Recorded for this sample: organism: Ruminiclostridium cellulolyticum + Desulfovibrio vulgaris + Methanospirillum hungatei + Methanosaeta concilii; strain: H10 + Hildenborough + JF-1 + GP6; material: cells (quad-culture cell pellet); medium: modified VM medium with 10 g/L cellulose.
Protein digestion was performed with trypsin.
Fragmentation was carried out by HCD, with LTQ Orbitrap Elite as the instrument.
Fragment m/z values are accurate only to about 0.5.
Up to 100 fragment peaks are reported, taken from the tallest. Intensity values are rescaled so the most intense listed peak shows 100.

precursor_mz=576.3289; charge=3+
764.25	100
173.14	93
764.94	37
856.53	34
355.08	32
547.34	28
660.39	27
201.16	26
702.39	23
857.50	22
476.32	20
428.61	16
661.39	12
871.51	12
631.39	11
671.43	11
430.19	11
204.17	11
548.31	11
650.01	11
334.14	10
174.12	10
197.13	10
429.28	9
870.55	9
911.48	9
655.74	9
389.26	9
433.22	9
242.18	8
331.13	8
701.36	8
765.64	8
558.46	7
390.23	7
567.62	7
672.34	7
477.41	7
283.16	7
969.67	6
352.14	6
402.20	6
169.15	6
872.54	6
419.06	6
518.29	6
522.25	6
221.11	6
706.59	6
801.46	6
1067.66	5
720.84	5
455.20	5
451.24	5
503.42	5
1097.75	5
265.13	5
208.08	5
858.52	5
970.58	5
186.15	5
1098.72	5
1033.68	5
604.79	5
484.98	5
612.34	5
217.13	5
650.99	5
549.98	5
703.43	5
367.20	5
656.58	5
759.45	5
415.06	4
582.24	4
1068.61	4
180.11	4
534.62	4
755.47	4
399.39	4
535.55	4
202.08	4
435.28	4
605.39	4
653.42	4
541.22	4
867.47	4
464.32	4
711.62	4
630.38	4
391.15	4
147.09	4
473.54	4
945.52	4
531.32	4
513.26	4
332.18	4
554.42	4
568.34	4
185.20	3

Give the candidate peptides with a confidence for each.
TVSENVKIPVIASGGAGK - very strong

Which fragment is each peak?
y1 (147.09) | a2 (173.14) | b2 (201.16) | y2 (204.17) | y5 (389.26) | y10++ (428.61) | y6 (476.32) | y6 isotope (477.41) | b5-H2O (513.26) | b5 (531.32) | y7 (547.34) | y7 isotope (548.31) | b6-H2O (612.34) | b6 (630.38) | y14++ (655.74) | y8 (660.39) | y8 isotope (661.39) | y9 (759.45) | y16++ (764.25) | y10 (856.53) | y10 isotope (857.50) | b8 (871.51) | b8 isotope (872.54) | y11 (969.67) | y11 isotope (970.58) | b10 (1067.66) | b10 isotope (1068.61) | y12 (1097.75)

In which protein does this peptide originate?
Imidazole glycerol phosphate synthase subunit HisF (hisF, B8I5V6, Ruminiclostridium cellulolyticum), residues 191 to 208.